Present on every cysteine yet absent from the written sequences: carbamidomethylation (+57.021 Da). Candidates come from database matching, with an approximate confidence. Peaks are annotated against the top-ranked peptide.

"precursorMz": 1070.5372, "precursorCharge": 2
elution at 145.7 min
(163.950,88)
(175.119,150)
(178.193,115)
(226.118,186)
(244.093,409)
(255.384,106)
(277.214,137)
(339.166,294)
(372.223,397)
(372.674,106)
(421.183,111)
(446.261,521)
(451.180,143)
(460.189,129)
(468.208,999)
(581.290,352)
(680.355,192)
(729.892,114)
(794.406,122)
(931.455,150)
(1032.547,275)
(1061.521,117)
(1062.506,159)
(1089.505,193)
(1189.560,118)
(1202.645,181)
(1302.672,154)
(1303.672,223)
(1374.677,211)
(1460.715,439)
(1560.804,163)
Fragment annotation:
ion	m/z
QP internal	226.12
NE internal	244.09
b3	339.17
y3	372.22
b4-NH3	451.18
b4	468.21
b5	581.29
b6	680.36
parent-H2O++	1061.52
y9	1189.56
y12	1460.72
Suggested sequence: (-18.01)-ELNELVSAIEEHFFQPQK
Estimated probability: 40%
Lower-ranked matches: another sequence or form (prob. 60%)
Measured neutral mass: 2139.060 Da

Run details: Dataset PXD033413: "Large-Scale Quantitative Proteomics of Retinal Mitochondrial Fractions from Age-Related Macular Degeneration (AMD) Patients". The analysed material came from Homo sapiens. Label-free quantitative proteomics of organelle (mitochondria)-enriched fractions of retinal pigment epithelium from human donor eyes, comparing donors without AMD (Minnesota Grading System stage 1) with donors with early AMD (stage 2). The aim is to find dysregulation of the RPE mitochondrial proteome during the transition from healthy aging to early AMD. The sample: material: retinal pigment epithelium, organelle-enriched fraction; clinical group: early AMD (Minnesota Grading System stage 2). The peptides result from digestion with trypsin. The mass spectrometer used for acquisition was Orbitrap Fusion Lumos.